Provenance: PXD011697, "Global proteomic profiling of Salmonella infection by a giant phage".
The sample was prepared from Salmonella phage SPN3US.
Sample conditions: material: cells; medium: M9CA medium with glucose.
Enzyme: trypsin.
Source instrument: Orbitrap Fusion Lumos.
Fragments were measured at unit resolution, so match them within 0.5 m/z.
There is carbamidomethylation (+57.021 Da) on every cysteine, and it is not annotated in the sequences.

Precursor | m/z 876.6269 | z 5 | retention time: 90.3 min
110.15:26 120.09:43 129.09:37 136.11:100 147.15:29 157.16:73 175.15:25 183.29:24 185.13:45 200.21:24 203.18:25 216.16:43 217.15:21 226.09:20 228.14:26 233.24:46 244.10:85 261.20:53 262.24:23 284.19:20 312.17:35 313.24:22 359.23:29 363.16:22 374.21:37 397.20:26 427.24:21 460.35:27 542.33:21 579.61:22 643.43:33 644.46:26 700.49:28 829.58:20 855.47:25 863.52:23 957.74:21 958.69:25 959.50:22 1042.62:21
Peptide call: ALSQFMLDLHTEQHGYSENYVPYLVNHDTLYGTGQLPK
Estimated confidence: toss-up
Alternative assignments: none
Measured neutral mass: 4378.098 Da
Annotated peaks: y1 147.15, y2 244.10, y5 542.33, y6 643.43, y7 700.49, y8 863.52, y17^2+ 958.69, b2 185.13, y1-H2O 129.09, y2-H2O 226.09, a2 157.16, imm H 110.15, imm F 120.09, imm Y 136.11